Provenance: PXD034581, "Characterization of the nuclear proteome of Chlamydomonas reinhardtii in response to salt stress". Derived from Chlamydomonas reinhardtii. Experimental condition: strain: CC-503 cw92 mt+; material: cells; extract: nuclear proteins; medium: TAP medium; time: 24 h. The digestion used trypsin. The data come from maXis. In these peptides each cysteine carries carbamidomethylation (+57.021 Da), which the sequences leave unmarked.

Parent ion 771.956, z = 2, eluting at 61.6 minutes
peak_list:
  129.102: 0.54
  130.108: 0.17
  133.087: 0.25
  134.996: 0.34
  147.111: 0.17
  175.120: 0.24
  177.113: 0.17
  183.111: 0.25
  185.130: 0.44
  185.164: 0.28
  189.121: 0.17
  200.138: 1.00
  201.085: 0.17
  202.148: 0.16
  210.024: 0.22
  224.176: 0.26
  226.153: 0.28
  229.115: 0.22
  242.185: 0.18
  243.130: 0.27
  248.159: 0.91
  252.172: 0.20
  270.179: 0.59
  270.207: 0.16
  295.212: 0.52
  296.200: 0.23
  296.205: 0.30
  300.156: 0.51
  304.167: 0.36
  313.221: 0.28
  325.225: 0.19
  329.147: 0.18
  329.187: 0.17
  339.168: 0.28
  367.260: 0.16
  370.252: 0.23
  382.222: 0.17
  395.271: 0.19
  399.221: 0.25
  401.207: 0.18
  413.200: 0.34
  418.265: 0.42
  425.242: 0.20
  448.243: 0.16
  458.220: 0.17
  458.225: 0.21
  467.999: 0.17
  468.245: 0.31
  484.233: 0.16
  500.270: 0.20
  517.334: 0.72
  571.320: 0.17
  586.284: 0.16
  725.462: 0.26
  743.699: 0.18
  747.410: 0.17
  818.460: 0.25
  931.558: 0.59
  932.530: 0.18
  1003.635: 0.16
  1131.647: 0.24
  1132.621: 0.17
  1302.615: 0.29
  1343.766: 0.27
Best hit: AKLVEAIATEVGLTK
Match confidence: secure
Also possible: n/a
PTMs: none
Share of listed intensity explained: 46%
Cleavages seen: 10 of 14
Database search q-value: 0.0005
Protein: Uncharacterized protein (CHLRE_06g285401v5, A0A2K3DPX1)
Fragment assignments: 147.11 is y1, 248.16 is y2, 418.27 is y4, 517.33 is y5, 747.41 is y7, 818.46 is y8, 931.56 is y9, 1131.65 is y11, 1343.77 is y13, 200.14 is b2, 313.22 is b3, 725.46 is b7, 129.10 is y1-H2O, 183.11 is b2-NH3, 295.21 is b3-H2O, 296.20 is b3-NH3, 395.27 is b4-NH3, 270.18 is internal VGL, 300.16 is internal VEA, 399.22 is internal EVGL